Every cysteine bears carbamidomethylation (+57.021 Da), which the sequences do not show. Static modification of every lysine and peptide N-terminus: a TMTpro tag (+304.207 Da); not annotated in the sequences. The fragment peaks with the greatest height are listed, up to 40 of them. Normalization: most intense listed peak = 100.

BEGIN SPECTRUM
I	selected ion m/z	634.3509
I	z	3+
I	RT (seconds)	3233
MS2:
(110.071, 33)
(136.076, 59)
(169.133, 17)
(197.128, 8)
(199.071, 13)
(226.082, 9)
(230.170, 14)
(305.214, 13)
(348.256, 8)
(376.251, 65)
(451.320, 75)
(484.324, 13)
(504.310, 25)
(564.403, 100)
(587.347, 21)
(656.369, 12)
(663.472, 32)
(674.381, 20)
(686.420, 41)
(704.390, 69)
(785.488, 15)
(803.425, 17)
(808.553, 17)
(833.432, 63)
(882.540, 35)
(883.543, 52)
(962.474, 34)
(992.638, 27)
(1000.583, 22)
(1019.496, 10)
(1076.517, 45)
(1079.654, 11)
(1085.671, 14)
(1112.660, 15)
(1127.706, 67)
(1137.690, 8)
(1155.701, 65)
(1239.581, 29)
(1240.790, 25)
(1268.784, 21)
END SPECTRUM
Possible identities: {"APGGSESEPVTTPVLR": "near certain, 99%"}
Elemental formula: C76[13C]7H138N20[15N]2O28 | Explained intensity: 22% | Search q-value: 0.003 | Protein: Junctophilin-4 (Jph4, Q69FB3) | Position in protein: 560-575 | Measured neutral mass: 1900.031 Da | Stretches of unproven order: P2-G4, S7-E8, P13-R16
Explained peaks: b1 = 376.251, y6 = 686.420, y8 = 882.540, b4 = 587.347, b5 = 674.381, b6 = 803.425, y7 = 785.488, whole tag = 305.214, y4 = 484.324, b5-H2O = 656.369, b8 = 1019.496, a1 = 348.256

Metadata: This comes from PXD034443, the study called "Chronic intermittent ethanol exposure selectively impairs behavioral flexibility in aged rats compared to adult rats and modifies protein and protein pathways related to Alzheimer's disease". The sample comes from Rattus norvegicus. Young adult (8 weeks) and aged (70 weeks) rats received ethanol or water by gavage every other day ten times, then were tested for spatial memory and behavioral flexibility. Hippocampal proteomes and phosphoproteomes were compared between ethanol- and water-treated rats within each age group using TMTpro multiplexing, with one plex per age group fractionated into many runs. Experimental condition: material: hippocampus; time: young adult (8 weeks old at start); tmt mix: ethanol gavage and water gavage rats; fraction: 16. enzyme=trypsin. Instrument of acquisition: Q Exactive HF.